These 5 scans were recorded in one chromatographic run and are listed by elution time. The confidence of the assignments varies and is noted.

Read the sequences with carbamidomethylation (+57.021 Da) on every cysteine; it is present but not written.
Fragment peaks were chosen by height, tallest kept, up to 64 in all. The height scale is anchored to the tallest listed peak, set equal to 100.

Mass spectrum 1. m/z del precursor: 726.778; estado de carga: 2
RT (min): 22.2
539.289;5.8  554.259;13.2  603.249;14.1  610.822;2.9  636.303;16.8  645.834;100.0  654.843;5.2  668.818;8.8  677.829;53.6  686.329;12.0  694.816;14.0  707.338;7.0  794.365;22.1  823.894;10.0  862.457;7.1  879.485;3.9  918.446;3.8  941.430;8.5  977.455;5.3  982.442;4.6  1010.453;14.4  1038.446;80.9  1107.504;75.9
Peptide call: SCPS(ph)FSASSEGTR
Conf.: 99%
Formula: C54H86N17O26PS
Taxon: Homo sapiens
Precursor neutral mass: 1451.541 Da
Fragment ions: 636.303 y6, 707.338 y7, 794.365 y8, 941.430 y9, 603.249 y11²⁺, 1010.453 y10-H3PO4, 1107.504 y11-H3PO4, 554.259 y11-H3PO4²⁺

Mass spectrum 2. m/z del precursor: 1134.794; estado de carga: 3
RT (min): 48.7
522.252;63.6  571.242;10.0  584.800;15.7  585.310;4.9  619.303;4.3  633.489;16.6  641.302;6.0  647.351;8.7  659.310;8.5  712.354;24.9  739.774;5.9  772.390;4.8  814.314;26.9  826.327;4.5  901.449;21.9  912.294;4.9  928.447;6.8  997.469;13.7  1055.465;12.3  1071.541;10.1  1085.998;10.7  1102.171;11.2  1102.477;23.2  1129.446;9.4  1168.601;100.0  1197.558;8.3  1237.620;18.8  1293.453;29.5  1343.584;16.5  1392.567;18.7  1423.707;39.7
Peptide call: CDDS(ph)PRTPSNTPSAEADWS(ph)PGLELHPDYK
Conf.: 50%
Close rivals: CDDSPRT(ph)PSNTPSAEADWS(ph)PGLELHPDYK, probability 30%
Localization is not certain.
Precursor neutral mass: 3401.360 Da
Fragment ions for the leading candidate: 522.252 y4, 659.310 y5, 772.390 y6, 901.449 y7, 1071.541 y9, 1168.601 y10, 584.800 y10²⁺, 912.294 b7, 641.302 y5-H2O, 1237.620 y11-H3PO4, 619.303 y11-H3PO4²⁺, 1423.707 y12-H3PO4, 712.354 y12-H3PO4²⁺, 997.469 y18-H3PO4²⁺, 814.314 b7-H3PO4, 1293.453 b11-H2O, 739.774 b13-NH3²⁺, 647.351 PGLELH internal

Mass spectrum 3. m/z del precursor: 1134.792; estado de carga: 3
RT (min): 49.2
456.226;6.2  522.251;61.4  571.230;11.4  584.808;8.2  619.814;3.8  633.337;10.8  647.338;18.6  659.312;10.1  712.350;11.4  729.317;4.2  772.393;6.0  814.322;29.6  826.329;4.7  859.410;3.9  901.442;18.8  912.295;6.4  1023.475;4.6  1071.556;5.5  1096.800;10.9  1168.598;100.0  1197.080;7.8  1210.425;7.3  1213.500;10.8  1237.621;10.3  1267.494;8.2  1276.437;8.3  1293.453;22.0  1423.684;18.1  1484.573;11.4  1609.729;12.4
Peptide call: CDDS(ph)PRTPSNTPSAEADWS(ph)PGLELHPDYK
Conf.: 55%
Close rivals: CDDSPRT(ph)PSNTPSAEADWS(ph)PGLELHPDYK, probability 30%
Localization is not certain.
Taxon: Homo sapiens
Precursor neutral mass: 3401.354 Da
Fragment ions for the leading candidate: 522.251 y4, 659.312 y5, 772.393 y6, 901.442 y7, 1071.556 y9, 1168.598 y10, 584.808 y10²⁺, 912.295 b7, 1210.425 b10, 1237.621 y11-H3PO4, 1423.684 y12-H3PO4, 712.350 y12-H3PO4²⁺, 1197.080 y22-H3PO4²⁺, 814.322 b7-H3PO4, 1213.500 b11-H3PO4, 1293.453 b11-H2O

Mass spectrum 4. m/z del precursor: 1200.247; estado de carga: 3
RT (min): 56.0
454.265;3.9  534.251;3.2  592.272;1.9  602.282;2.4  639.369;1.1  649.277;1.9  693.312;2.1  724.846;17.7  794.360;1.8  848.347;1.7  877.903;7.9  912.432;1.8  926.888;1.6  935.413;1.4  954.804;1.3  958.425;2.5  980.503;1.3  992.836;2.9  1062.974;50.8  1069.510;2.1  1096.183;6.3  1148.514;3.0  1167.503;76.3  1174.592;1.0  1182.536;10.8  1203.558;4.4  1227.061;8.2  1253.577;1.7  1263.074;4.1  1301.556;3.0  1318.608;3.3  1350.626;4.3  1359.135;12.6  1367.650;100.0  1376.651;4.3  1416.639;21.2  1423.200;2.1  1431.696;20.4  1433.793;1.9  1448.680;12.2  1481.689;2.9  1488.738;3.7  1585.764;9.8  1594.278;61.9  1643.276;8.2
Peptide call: SLIPDIKPLAGQEAVVDLHADDS(ph)RISEDETER
Conf.: 55%
Close rivals: SLIPDIKPLAGQEAVVDLHADDSRIS(ph)EDETER, probability 35%
Localization is not certain.
Taxon: Homo sapiens
Precursor neutral mass: 3597.719 Da
Fragment ions for the leading candidate: 534.251 y4, 649.277 y5, 926.888 y15²⁺, 1416.639 y25²⁺, 1643.276 y29²⁺, 639.369 b6, 1433.793 b14, 1203.558 y10-H3PO4, 602.282 y10-H3PO4²⁺, 877.903 y15-H3PO4²⁺, 935.413 y16-H3PO4²⁺, 1227.061 y22-H3PO4²⁺, 1367.650 y25-H3PO4²⁺, 1431.696 y26-H3PO4²⁺, 1594.278 y29-H3PO4²⁺, 454.265 PDIK internal

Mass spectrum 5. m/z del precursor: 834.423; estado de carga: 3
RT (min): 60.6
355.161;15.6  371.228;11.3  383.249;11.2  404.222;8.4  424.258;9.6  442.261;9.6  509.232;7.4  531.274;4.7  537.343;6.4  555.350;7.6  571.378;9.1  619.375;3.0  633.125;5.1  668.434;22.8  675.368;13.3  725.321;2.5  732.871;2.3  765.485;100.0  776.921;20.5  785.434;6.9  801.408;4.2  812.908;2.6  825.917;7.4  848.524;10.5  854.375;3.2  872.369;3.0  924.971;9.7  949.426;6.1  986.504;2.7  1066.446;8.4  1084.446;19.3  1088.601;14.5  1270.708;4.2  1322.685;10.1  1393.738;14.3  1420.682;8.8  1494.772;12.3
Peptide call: ASLVALPEQTASEEET(ph)PPPLLTK
Conf.: 80%
Close rivals: ASLVALPEQTAS(ph)EEETPPPLLTK, probability 10%
Localization is not certain.
Taxon: Homo sapiens
Precursor neutral mass: 2500.247 Da
Fragment ions for the leading candidate: 571.378 y5, 668.434 y6, 765.485 y7, 383.249 y7²⁺, 1420.682 y12, 371.228 b4, 442.261 b5, 555.350 b6, 848.524 y8-H3PO4, 1322.685 y12-H3PO4, 1393.738 y13-H3PO4, 1494.772 y14-H3PO4, 924.971 y17-H3PO4²⁺, 424.258 b5-H2O, 537.343 b6-H2O, 355.161 PEQ internal

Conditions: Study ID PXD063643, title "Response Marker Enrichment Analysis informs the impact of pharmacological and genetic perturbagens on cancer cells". Species of origin: Homo sapiens. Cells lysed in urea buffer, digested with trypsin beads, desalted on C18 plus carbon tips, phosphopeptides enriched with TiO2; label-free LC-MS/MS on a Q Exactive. The sample: strain: MV4-11; material: acute myeloid leukaemia cell line cells; health: acute myeloid leukaemia; extract: phosphopeptide enrichment (TiO2). Digestion enzyme: trypsin. The instrument in this experiment was Q Exactive.